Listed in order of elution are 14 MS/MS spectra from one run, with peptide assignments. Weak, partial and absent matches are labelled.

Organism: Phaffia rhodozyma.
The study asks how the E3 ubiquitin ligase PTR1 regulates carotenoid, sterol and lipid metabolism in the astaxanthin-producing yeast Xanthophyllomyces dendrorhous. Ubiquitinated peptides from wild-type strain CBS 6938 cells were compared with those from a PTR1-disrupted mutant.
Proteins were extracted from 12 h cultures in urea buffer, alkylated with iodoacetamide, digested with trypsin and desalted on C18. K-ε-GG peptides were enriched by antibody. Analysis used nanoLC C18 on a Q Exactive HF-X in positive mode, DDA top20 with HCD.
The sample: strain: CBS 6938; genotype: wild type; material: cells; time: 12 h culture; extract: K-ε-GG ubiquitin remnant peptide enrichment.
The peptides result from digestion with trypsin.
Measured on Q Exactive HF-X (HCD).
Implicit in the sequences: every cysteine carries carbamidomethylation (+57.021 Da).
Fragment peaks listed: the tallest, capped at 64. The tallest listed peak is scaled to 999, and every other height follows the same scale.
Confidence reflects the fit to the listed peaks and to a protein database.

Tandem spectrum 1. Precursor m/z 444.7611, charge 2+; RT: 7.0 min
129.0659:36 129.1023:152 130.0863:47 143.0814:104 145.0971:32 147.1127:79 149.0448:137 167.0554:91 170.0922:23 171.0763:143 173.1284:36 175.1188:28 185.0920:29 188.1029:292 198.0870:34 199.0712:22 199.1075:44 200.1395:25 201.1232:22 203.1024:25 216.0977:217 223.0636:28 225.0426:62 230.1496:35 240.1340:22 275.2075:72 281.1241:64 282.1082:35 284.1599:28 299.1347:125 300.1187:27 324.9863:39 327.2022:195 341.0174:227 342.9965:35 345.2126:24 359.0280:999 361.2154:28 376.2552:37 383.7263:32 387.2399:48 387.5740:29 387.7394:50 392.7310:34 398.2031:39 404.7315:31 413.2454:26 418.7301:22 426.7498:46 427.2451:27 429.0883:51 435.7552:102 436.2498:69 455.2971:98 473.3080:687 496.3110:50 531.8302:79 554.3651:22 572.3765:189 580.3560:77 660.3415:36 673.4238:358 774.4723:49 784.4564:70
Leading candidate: NTTVPTKK (high, 99%)
Modifications: none
Mass error: +0.0 ppm
Backbone bonds with an ion: 7 of 7
Species: Phaffia rhodozyma
Identified fragments:
147.1127,y1
275.2075,y2
376.2552,y3
473.3080,y4
572.3765,y5
673.4238,y6
774.4723,y7
387.7394,y7^2+
216.0977,b2
129.1023,y1-H2O
130.0863,y1-NH3
455.2971,y4-H2O
554.3651,y5-H2O
198.0870,b2-H2O
199.0712,b2-NH3
299.1347,b3-H2O
300.1187,b3-NH3
398.2031,b4-H2O
188.1029,a2
435.7552,p-H2O^2+
436.2498,p-NH3^2+
173.1284,int(TV-CO)
185.0920,int(TT-H2O)
199.1075,int(PT)
201.1232,int(TV)
203.1024,int(TT)
230.1496,int(TK)
327.2022,int(PTK)

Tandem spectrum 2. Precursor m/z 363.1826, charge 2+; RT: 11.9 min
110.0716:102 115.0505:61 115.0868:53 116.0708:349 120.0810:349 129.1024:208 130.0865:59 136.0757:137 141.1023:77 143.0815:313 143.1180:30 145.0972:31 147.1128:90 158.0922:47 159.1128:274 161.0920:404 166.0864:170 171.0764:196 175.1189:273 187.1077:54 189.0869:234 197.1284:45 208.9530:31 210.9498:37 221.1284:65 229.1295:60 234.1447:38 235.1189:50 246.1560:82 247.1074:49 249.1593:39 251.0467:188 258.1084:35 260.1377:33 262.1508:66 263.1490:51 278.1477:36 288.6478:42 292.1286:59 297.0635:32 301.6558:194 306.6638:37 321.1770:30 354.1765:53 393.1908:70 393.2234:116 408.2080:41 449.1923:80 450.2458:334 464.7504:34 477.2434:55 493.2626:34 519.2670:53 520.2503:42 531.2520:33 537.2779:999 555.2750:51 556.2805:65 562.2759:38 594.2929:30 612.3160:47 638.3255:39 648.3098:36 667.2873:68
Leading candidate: STSGFAR (high, 99%)
Modifications: none
Mass error: +0.3 ppm
Backbone bonds with an ion: 6 of 6
Species: Phaffia rhodozyma
Identified fragments:
175.1189,y1
246.1560,y2
393.2234,y3
450.2458,y4
537.2779,y5
638.3255,y6
189.0869,b2
158.0922,y1-NH3
229.1295,y2-NH3
519.2670,y5-H2O
520.2503,y5-NH3
260.1377,y5-H2O^2+
171.0764,b2-H2O
258.1084,b3-H2O
161.0920,a2
354.1765,p-H2O^2+
292.1286,int(SGF)
120.0810,Imm-F

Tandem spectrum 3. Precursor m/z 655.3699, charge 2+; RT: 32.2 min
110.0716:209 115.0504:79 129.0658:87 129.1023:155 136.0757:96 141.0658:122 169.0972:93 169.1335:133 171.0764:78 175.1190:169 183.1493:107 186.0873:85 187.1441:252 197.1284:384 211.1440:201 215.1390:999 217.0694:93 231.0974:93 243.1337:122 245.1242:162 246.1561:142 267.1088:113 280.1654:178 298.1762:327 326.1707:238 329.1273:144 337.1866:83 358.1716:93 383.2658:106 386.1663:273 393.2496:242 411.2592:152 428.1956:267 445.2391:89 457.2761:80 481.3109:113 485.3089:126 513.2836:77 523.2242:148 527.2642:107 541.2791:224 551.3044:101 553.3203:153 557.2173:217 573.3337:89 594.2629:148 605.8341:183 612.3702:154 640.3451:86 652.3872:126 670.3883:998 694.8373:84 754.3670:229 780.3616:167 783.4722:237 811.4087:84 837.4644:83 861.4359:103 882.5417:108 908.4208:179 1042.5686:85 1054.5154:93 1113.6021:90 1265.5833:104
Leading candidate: VPACVLPPK[GG]SK (high, 98%)
Modifications: a diglycine remnant of ubiquitin on K9
Mass error: +2.2 ppm
Backbone bonds with an ion: 7 of 10
Species: Phaffia rhodozyma
Identified fragments:
573.3337,y4
670.3883,y5
783.4722,y6
882.5417,y7
1042.5686,y8
1113.6021,y9
605.8341,y10^2+
197.1284,b2
428.1956,b4
527.2642,b5
640.3451,b6
129.1023,y1-H2O
169.1335,a2
329.1273,int(PAC)
541.2791,int(PACVL)
Looks chimeric with: GGAGSGGGSCYGCGQVGHLAR/3 at m/z 655.62, with b2 115.0504, y1 175.1190, b3 186.0873, y2 246.1561, y5 553.3203, y6 652.3872, y8 837.4644, y10 1054.5154

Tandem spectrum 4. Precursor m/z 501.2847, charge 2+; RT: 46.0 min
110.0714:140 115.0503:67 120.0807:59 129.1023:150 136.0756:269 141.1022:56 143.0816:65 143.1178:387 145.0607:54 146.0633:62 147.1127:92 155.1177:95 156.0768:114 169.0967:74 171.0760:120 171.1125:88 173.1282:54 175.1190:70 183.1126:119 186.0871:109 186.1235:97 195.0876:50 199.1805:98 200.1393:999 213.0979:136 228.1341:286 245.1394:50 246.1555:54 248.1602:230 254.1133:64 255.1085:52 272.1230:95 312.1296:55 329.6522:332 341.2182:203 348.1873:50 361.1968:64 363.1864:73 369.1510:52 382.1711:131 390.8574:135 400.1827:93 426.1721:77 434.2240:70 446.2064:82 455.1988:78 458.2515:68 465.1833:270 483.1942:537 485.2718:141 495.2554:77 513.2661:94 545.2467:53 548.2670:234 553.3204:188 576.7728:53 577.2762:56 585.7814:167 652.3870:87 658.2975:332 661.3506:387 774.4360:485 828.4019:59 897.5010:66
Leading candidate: NLLINADTK (high, 99%)
Modifications: none
Mass error: -0.5 ppm
Backbone bonds with an ion: 7 of 8
Species: Phaffia rhodozyma
Identified fragments:
147.1127,y1
248.1602,y2
363.1864,y3
434.2240,y4
548.2670,y5
661.3506,y6
774.4360,y7
228.1341,b2
341.2182,b3
129.1023,y1-H2O
200.1393,a2

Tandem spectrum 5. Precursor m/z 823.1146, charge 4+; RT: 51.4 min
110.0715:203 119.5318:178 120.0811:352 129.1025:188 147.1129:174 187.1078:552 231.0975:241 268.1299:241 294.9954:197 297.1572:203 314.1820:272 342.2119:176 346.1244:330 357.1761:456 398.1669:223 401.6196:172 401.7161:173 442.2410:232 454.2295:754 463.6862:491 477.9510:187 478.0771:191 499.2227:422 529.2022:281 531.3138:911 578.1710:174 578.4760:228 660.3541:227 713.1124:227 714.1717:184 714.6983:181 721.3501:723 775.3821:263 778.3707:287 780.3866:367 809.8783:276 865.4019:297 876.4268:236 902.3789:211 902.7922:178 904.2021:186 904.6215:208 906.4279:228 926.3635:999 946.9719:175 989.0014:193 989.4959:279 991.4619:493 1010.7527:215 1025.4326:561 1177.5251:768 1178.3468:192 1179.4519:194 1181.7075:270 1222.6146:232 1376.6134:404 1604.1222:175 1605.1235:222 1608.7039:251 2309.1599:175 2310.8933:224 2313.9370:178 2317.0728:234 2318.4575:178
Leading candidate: FDEHPANDVTEDSDVK[GG]AQGEDTDEPSSIK (fairly high, 90%)
Modifications: a diglycine remnant of ubiquitin on K16
Mass error: +3.5 ppm
Backbone bonds with an ion: 13 of 28
Species: Phaffia rhodozyma
Identified fragments:
147.1129,y1
531.3138,y5
660.3541,y6
775.3821,y7
876.4268,y8
991.4619,y9
1177.5251,y11
1376.6134,y13
809.8783,y14^2+
529.2022,b4
926.3635,b8
463.6862,b8^2+
1025.4326,b9
1010.7527,b27^3+
129.1025,y1-H2O
346.1244,int(TED)
398.1669,int(PAND)
442.2410,int(K[GG]AQ)
110.0715,Imm-H
120.0811,Imm-F

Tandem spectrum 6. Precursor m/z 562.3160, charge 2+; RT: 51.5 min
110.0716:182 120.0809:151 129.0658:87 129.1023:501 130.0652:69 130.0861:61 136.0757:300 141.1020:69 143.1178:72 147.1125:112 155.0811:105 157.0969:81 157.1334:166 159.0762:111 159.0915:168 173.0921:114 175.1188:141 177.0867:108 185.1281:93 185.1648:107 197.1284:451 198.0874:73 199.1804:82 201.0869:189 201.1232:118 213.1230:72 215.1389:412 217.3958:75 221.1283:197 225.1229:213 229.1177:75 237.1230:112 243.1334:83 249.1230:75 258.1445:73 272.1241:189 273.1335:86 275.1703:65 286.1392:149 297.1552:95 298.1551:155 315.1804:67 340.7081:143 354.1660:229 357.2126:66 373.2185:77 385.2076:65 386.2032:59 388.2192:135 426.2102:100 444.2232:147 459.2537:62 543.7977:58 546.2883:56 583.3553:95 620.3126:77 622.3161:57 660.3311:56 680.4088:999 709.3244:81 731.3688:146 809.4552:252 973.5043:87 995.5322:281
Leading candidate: KWEPPLPTR (high, 99%)
Modifications: none
Mass error: -1.0 ppm
Backbone bonds with an ion: 6 of 8
Species: Phaffia rhodozyma
Identified fragments:
175.1188,y1
373.2185,y3
583.3553,y5
680.4088,y6
340.7081,y6^2+
809.4552,y7
995.5322,y8
315.1804,b2
444.2232,b3
298.1551,b2-NH3
426.2102,b3-H2O
620.3126,b5-H2O
159.0915,Imm-W

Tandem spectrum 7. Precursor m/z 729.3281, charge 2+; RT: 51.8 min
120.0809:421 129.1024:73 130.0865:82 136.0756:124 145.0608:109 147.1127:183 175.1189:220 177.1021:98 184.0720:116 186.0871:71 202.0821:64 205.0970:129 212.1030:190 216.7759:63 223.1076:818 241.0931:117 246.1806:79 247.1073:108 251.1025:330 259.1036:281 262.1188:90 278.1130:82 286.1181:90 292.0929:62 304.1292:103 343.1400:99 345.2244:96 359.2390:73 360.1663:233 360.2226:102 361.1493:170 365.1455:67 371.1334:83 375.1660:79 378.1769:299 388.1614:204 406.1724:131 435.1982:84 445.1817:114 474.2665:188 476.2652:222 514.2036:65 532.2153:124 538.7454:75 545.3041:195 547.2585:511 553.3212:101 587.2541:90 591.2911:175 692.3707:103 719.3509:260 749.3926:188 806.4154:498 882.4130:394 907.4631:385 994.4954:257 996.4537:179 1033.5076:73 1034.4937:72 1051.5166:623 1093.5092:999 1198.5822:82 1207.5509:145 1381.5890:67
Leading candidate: SYNPNYQDMAVR (high, 99%)
Modifications: none
Mass error: +0.8 ppm
Backbone bonds with an ion: 9 of 11
Species: Phaffia rhodozyma
Identified fragments:
175.1189,y1
345.2244,y3
476.2652,y4
591.2911,y5
719.3509,y6
882.4130,y7
996.4537,y8
1093.5092,y9
547.2585,y9^2+
1207.5509,y10
251.1025,b2
365.1455,b3
538.7454,y9-NH3^2+
223.1076,a2
375.1660,int(YNP)
136.0756,Imm-Y
Looks chimeric with: GSGGFGSTGGFANNVK/2 at m/z 728.85, with b2 145.0608, y1 147.1127, b3 202.0821, y2 246.1806, b4 259.1036, y3 360.2226, b5 406.1724, y4 474.2665, y5 545.3041, y6 692.3707, y7 749.3926, y8 806.4154, y9 907.4631, y10 994.4954, y11 1051.5166, y12 1198.5822

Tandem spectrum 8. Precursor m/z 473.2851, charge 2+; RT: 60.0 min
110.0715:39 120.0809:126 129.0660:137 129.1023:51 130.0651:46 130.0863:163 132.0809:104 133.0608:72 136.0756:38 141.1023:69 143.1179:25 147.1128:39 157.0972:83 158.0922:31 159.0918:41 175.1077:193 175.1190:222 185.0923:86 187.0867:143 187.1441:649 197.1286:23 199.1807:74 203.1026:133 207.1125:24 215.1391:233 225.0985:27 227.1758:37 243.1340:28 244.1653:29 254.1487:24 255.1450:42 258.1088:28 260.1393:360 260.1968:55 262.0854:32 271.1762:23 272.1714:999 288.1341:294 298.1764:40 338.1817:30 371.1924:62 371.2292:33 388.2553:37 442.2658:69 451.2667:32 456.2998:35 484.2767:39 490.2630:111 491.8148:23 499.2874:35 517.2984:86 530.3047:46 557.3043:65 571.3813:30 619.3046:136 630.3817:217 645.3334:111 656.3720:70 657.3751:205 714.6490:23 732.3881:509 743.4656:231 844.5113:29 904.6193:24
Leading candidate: TTLLEQIK (high, 99%)
Modifications: none
Mass error: +1.5 ppm
Backbone bonds with an ion: 7 of 7
Species: Phaffia rhodozyma
Identified fragments:
147.1128,y1
260.1968,y2
388.2553,y3
517.2984,y4
630.3817,y5
743.4656,y6
844.5113,y7
203.1026,b2
129.1023,y1-H2O
130.0863,y1-NH3
371.2292,y3-NH3
499.2874,y4-H2O
185.0923,b2-H2O
298.1764,b3-H2O
175.1077,a2

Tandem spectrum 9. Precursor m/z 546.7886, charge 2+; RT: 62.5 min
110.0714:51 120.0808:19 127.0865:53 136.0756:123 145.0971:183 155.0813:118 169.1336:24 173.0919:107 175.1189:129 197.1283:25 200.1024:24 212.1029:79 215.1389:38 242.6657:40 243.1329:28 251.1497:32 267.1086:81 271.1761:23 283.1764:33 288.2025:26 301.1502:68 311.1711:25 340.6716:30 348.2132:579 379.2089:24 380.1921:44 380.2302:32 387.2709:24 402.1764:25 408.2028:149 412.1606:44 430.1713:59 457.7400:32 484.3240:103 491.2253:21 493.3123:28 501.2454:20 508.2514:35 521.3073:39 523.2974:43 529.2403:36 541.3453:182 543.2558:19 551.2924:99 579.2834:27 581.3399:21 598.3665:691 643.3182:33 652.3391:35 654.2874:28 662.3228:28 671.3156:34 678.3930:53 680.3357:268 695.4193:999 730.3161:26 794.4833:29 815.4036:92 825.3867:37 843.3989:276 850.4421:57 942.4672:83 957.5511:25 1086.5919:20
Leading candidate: LEAENFTLR (fairly high, 90%)
Modifications: none
Mass error: +1.4 ppm
Backbone bonds with an ion: 3 of 8
Species: Phaffia rhodozyma
Identified fragments:
175.1189,y1
288.2025,y2
850.4421,y7
243.1329,b2
271.1761,y2-NH3
215.1389,a2
120.0808,Imm-F

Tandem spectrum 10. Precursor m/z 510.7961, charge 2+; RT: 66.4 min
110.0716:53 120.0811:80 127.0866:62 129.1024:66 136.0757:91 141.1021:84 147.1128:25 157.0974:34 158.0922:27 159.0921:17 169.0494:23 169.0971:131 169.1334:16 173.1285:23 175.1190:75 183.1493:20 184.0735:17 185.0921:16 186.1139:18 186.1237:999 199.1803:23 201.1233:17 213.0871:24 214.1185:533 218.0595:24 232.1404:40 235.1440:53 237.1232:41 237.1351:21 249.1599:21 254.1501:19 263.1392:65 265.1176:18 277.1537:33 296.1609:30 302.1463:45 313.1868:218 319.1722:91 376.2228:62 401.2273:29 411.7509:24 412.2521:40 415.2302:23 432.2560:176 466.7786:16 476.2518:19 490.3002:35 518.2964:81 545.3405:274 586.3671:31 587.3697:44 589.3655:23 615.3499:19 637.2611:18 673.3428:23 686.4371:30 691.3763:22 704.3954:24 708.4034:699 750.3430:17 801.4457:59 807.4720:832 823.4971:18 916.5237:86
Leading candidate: NVVYLISGR (high, 99%)
Modifications: none
Mass error: +1.2 ppm
Backbone bonds with an ion: 7 of 8
Species: Phaffia rhodozyma
Identified fragments:
175.1190,y1
232.1404,y2
319.1722,y3
432.2560,y4
545.3405,y5
708.4034,y6
807.4720,y7
214.1185,b2
313.1868,b3
476.2518,b4
158.0922,y1-NH3
302.1463,y3-NH3
415.2302,y4-NH3
691.3763,y6-NH3
296.1609,b3-NH3
186.1237,a2
173.1285,int(IS-CO)
201.1233,int(IS)
235.1440,int(VY-CO)
249.1599,int(YL-CO)
263.1392,int(VY)
277.1537,int(YL)
376.2228,int(VYL)
136.0757,Imm-Y

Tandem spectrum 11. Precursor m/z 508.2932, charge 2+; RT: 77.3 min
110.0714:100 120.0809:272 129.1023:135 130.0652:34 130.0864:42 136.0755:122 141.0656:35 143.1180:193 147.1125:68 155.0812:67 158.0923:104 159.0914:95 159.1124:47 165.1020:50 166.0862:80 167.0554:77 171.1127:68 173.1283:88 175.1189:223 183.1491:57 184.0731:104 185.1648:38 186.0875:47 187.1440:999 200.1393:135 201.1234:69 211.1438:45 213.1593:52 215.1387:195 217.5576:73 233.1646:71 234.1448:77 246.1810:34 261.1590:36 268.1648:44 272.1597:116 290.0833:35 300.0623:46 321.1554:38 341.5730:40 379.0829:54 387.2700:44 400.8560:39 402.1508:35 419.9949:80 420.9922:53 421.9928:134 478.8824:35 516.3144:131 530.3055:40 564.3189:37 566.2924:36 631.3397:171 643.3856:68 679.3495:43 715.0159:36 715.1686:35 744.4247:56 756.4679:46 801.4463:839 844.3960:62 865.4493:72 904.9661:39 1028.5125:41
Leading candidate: TLGIDELVR (high, 99%)
Modifications: none
Mass error: +0.9 ppm
Backbone bonds with an ion: 6 of 8
Species: Phaffia rhodozyma
Identified fragments:
175.1189,y1
387.2700,y3
516.3144,y4
631.3397,y5
744.4247,y6
801.4463,y7
215.1387,b2
272.1597,b3
158.0923,y1-NH3
187.1440,a2
143.1180,int(LG-CO)
171.1127,int(LG)
185.1648,int(LV-CO)
213.1593,int(LV)

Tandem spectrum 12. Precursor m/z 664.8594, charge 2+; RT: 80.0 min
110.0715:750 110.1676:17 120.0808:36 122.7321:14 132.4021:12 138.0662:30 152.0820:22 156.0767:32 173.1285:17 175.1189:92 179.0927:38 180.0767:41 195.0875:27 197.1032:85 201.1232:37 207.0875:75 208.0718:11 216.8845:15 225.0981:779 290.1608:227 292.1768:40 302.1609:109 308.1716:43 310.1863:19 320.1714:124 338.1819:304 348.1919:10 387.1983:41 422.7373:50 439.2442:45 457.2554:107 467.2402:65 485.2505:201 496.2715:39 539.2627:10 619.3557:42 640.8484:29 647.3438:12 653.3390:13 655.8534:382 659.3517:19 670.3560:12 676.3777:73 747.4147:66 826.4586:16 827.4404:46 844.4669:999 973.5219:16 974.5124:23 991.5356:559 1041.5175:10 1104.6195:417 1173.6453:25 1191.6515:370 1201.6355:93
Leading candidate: HSIFPAGPSFIR (high, 99%)
Modifications: none
Mass error: +0.4 ppm
Backbone bonds with an ion: 9 of 11
Species: Phaffia rhodozyma
Identified fragments:
175.1189,y1
619.3557,y5
676.3777,y6
747.4147,y7
844.4669,y8
422.7373,y8^2+
991.5356,y9
496.2715,y9^2+
1104.6195,y10
1191.6515,y11
225.0981,b2
338.1819,b3
485.2505,b4
653.3390,b6
1041.5175,b10
659.3517,y6-NH3
826.4586,y8-H2O
827.4404,y8-NH3
973.5219,y9-H2O
974.5124,y9-NH3
1173.6453,y11-H2O
207.0875,b2-H2O
320.1714,b3-H2O
467.2402,b4-H2O
197.1032,a2
310.1863,a3
457.2554,a4
655.8534,p-H2O^2+
173.1285,int(SI-CO)
201.1232,int(SI)
348.1919,int(SIF)
110.0715,Imm-H
120.0808,Imm-F

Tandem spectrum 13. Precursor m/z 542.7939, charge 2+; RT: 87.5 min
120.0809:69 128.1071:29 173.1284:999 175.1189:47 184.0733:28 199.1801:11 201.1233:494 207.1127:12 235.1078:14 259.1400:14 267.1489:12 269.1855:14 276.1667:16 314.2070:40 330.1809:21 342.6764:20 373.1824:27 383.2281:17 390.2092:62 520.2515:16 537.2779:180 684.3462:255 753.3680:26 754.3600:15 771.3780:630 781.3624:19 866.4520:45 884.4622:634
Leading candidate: SILSFFNTR (high, 99%)
Modifications: none
Mass error: +1.8 ppm
Backbone bonds with an ion: 7 of 8
Species: Phaffia rhodozyma
Identified fragments:
175.1189,y1
276.1667,y2
390.2092,y3
537.2779,y4
684.3462,y5
342.6764,y5^2+
771.3780,y6
884.4622,y7
201.1233,b2
314.2070,b3
259.1400,y2-NH3
373.1824,y3-NH3
520.2515,y4-NH3
753.3680,y6-H2O
866.4520,y7-H2O
383.2281,b4-H2O
173.1284,a2
207.1127,int(SF-CO)
235.1078,int(SF)
120.0809,Imm-F

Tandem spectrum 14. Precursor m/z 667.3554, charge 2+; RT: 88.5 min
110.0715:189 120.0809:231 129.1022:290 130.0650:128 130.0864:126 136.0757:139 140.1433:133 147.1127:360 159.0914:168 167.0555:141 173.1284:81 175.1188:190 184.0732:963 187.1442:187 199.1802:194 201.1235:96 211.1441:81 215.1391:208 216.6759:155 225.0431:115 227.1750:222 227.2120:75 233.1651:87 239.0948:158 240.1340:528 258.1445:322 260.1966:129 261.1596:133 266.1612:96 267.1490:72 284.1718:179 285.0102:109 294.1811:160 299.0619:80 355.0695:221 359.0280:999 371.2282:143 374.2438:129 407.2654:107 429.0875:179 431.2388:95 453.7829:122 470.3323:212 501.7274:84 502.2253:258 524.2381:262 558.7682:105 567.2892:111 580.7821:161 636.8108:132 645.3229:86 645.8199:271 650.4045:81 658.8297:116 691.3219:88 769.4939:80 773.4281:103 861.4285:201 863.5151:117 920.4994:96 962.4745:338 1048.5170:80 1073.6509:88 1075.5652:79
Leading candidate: GWGLFSAALGAAGR (medium, 75%)
Identified fragments:
175.1188,y1
431.2388,y5
773.4281,y9
920.4994,y10
658.8297,p-NH3^2+
120.0809,Imm-F
159.0914,Imm-W